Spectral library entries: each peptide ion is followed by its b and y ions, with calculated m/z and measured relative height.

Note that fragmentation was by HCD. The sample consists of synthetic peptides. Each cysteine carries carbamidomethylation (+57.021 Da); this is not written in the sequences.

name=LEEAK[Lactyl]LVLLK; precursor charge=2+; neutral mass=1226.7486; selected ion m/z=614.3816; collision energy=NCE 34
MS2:
peak 147.113 0.53 "y1+"
peak 243.134 0.98 "b2+"
peak 260.197 0.31 "y2+"
peak 372.177 0.20 "b3+"
peak 373.281 0.55 "y3+"
peak 393.278 0.04 "y6++"
peak 443.214 0.09 "b4+"
peak 472.349 0.36 "y4+"
peak 585.433 0.49 "y5+"
peak 643.330 0.13 "b5+"
peak 756.414 0.06 "b6+"
peak 785.549 0.39 "y6+"
peak 855.482 0.06 "b7+"
peak 856.587 0.56 "y7+"
peak 985.629 1.00 "y8+"
peak 1114.672 0.38 "y9+"

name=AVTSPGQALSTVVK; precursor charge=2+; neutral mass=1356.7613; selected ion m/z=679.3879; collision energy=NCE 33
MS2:
peak 147.113 0.16 "y1+"
peak 171.113 0.50 "b2+"
peak 246.181 0.12 "y2+"
peak 272.160 0.15 "b3+"
peak 345.250 0.06 "y3+"
peak 359.193 0.04 "b4+"
peak 423.258 0.03 "y8++"
peak 446.297 0.05 "y4+"
peak 500.295 0.76 "y10++"
peak 533.329 0.17 "y5+"
peak 543.811 0.15 "y11++"
peak 641.325 0.02 "b7+"
peak 646.413 0.14 "y6+"
peak 717.451 0.23 "y7+"
peak 845.509 0.10 "y8+"
peak 902.531 0.31 "y9+"
peak 999.583 1.00 "y10+"
peak 1086.615 0.24 "y11+"
peak 1187.663 0.27 "y12+"

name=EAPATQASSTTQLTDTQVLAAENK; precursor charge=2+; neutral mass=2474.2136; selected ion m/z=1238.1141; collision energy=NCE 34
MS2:
peak 147.113 0.10 "y1+"
peak 201.087 0.20 "b2+"
peak 261.156 0.69 "y2+"
peak 298.140 0.14 "b3+"
peak 390.198 0.24 "y3+"
peak 461.235 0.90 "y4+"
peak 532.273 1.00 "y5+"
peak 598.283 0.14 "b6+"
peak 645.357 0.95 "y6+"
peak 669.320 0.16 "b7+"
peak 744.425 0.43 "y7+"
peak 756.352 0.08 "b8+"
peak 872.484 0.14 "y8+"
peak 944.432 0.06 "b10+"
peak 973.531 0.40 "y9+"
peak 1088.558 0.37 "y10+"
peak 1089.548 0.09 "y21++"
peak 1189.606 0.61 "y11+"
peak 1286.622 0.09 "b13+"
peak 1302.690 0.40 "y12+"
peak 1430.749 0.15 "y13+"
peak 1531.796 0.26 "y14+"
peak 1632.844 0.14 "y15+"
peak 1719.876 0.18 "y16+"
peak 1806.908 0.26 "y17+"
peak 1877.945 0.14 "y18+"

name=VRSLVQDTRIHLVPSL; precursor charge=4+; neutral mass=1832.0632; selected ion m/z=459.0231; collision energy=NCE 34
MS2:
peak 110.071 0.09 "imm(H)"
peak 132.102 0.26 "y1+"
peak 219.134 0.04 "y2+"
peak 256.177 0.02 "b2+"
peak 316.187 0.03 "y3+"
peak 343.209 0.03 "b3+"
peak 435.918 0.16 "b11+++"
peak 456.293 0.14 "b4+"
peak 473.612 0.05 "b12+++"
peak 506.635 0.02 "b13+++"
peak 528.301 0.08 "b9++"
peak 555.361 0.05 "b5+"
peak 584.844 0.14 "b10++"
peak 653.373 1.00 "b11++"
peak 709.915 0.41 "b12++"
peak 759.449 0.30 "b13++"
peak 798.447 0.18 "b7+"

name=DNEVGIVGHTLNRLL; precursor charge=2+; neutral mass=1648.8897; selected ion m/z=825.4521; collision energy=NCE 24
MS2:
peak 359.120 0.67 "b3+"
peak 596.862 0.33 "y11++"
peak 646.396 0.33 "y12++"
peak 759.905 1.00 "b14++"
peak 767.939 0.67 "y14++"
peak 923.542 1.00 "y8+"
peak 1022.611 0.67 "y9+"
peak 1192.716 0.67 "y11+"

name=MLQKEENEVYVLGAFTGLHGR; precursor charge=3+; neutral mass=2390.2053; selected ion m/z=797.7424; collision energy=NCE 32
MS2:
peak 175.119 0.07 "y1+"
peak 232.140 0.07 "y2+"
peak 245.132 0.08 "b2+"
peak 369.199 0.08 "y3+"
peak 373.190 0.05 "b3+"
peak 394.214 0.06 "y7++"
peak 429.733 0.04 "y8++"
peak 458.243 0.08 "y9++"
peak 482.283 0.05 "y4+"
peak 501.732 0.19 "b8++"
peak 514.785 0.08 "y10++"
peak 539.305 0.19 "y5+"
peak 551.266 0.18 "b9++"
peak 564.320 0.03 "y11++"
peak 632.798 0.11 "b10++"
peak 640.353 0.21 "y6+"
peak 682.332 0.05 "b11++"
peak 759.371 0.06 "b6+"
peak 787.421 0.25 "y7+"
peak 858.458 0.21 "y8+"
peak 873.413 0.04 "b7+"
peak 915.480 1.00 "y9+"
peak 1002.456 0.20 "b8+"
peak 1010.018 0.03 "y18++"
peak 1028.564 0.52 "y10+"
peak 1101.525 0.28 "b9+"
peak 1127.632 0.15 "y11+"
peak 1264.588 0.17 "b10+"
peak 1290.695 0.12 "y12+"
peak 1363.656 0.06 "b11+"

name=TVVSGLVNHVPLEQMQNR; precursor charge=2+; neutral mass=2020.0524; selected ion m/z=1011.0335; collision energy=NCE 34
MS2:
peak 175.119 0.15 "y1+"
peak 201.123 0.18 "b2+"
peak 289.162 0.01 "y2+"
peak 300.192 0.04 "b3+"
peak 387.224 0.01 "b4+"
peak 444.245 0.03 "b5+"
peak 548.261 0.03 "y4+"
peak 557.329 0.06 "b6+"
peak 656.398 0.02 "b7+"
peak 676.320 0.06 "y5+"
peak 770.441 0.02 "b8+"
peak 805.362 0.03 "y6+"
peak 907.500 0.14 "b9+"
peak 910.975 0.03 "y16++"
peak 918.446 0.02 "y7+"
peak 1006.568 0.12 "b10+"
peak 1015.499 1.00 "y8+"
peak 1114.567 0.20 "y9+"
peak 1251.626 0.16 "y10+"
peak 1365.669 0.18 "y11+"
peak 1464.738 0.07 "y12+"
peak 1634.843 0.03 "y14+"
peak 1721.875 0.04 "y15+"